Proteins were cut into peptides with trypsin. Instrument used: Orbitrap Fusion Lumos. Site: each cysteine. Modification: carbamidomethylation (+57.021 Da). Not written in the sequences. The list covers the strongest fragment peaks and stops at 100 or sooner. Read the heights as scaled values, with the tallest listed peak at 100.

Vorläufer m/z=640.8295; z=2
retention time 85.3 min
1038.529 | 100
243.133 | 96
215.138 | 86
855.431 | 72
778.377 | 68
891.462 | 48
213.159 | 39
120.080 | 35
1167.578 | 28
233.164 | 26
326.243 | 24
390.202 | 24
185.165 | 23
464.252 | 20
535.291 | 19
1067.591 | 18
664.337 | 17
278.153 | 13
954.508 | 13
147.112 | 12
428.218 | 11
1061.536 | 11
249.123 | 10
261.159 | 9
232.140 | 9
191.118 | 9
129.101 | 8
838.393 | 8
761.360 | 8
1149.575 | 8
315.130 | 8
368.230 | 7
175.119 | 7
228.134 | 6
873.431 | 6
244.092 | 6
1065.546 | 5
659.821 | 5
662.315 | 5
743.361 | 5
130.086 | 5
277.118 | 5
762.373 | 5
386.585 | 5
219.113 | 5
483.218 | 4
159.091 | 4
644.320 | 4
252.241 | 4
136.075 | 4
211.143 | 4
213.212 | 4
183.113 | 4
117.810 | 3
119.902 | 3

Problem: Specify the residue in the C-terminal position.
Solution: K = lysine.

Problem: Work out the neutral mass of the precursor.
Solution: Multiplying (m/z − 1.00728) by 2 gives a neutral mass of 1279.644 Da.

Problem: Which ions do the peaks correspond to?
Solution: 147.112 = y1 +K, 278.153 = y2 +M, 464.252 = y4 +SV, 535.291 = y5 +A, 664.337 = y6 +E, 778.377 = y7 +N, 891.462 = y8 +L, 1038.529 = y9 +F, 1167.578 = y10 +E, 243.133 = b2 +IE, 390.202 = b3 +F, 129.101 = y1-H2O, 130.086 = y1-NH3, 761.360 = y7-NH3, 1149.575 = y10-H2O, 215.138 = a2, 228.134 = int(LN), 233.164 = int(FL-CO), 244.092 = int(NE), 249.123 = int(EF-CO), 261.159 = int(FL), 277.118 = int(EF), 315.130 = int(NEA), 428.218 = int(LNEA), 120.080 = Imm-F

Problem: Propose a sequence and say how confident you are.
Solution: IEFLNEASVMK
Probability correct: 99%